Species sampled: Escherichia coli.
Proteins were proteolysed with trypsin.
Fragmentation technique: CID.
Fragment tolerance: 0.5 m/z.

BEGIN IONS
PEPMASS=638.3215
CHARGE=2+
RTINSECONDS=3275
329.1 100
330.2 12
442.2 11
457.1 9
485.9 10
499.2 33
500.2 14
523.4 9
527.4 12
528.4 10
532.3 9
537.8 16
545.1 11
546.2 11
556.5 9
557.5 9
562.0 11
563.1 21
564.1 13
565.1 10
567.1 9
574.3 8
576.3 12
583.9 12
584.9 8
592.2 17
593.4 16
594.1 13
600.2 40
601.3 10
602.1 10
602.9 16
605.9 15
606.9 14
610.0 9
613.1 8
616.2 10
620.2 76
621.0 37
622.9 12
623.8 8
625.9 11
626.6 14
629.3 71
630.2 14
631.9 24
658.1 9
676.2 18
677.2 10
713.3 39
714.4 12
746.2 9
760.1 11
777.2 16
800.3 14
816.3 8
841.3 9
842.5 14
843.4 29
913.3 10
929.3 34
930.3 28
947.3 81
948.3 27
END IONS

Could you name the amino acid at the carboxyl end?
Arginine (R).

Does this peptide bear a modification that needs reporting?
Affirmative: oxidation on M3.

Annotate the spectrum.
m/z 329.1: y3 +PGR
m/z 442.2: y4 +L
m/z 499.2: y5 +G
m/z 600.2: y6 +T
m/z 713.3: y7 +L
m/z 537.8: y10++ +M(ox)DV
m/z 563.1: b5
m/z 676.2: b6 +L
m/z 777.2: b7 +T
m/z 947.3: b9 +GL
m/z 545.1: b5-H2O
m/z 658.1: b6-H2O
m/z 816.3: b8-H2O
m/z 929.3: b9-H2O
m/z 629.3: precursor-H2O++
m/z 500.2: y5 13C
m/z 601.3: y6 13C
m/z 677.2: b6 13C
m/z 714.4: y7 13C
m/z 948.3: b9 13C

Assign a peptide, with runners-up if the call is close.
SNM(ox)DVLTGLPGR
Estimated probability: 0.99

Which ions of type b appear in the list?
b5, b6, b7 and b9.